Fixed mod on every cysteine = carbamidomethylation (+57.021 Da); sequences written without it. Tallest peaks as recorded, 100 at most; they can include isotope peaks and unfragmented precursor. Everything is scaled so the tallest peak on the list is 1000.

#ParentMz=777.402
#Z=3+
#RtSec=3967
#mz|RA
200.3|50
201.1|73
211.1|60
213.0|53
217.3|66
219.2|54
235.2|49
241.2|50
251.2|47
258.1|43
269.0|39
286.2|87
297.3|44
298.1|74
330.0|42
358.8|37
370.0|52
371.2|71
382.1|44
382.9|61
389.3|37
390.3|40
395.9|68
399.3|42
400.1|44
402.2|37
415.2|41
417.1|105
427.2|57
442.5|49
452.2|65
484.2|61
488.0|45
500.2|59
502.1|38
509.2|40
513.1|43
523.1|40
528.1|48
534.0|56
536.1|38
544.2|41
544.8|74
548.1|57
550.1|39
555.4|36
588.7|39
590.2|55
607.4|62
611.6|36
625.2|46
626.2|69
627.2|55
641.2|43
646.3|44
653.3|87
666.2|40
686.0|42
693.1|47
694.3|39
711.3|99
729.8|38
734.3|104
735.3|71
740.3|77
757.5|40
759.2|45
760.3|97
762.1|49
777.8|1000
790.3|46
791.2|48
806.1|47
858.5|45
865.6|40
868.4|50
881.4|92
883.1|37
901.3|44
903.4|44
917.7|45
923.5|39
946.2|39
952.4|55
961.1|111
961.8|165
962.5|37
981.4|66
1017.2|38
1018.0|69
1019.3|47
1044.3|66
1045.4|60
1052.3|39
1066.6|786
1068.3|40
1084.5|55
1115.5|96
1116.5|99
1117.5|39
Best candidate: AQPISFAHHLLAYFWMLER
Reliability: firm, 99%
Matched intensity: 14%
From protein: Argininosuccinate lyase (argH, O34858)
Position in protein: 160-178
Annotation:
961.1: y15^2
417.1: y3
734.3: y5
711.3: y17^3
1115.5: y8
881.4: y6
740.3: y11^2
626.2: b6-18
1018.0: y16^2
1044.3: y7
548.1: y4
269.0: a3

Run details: organism=Bacillus subtilis subsp. subtilis NCIB 3610 = ATCC 6051 = DSM 10. Sample conditions: strain: NCIB 3610; material: pellicle biofilm cells; time: 32 h. Cleaved with trypsin. The fragments were produced by HCD. Low-resolution MS/MS; allow 0.5 m/z on fragment masses.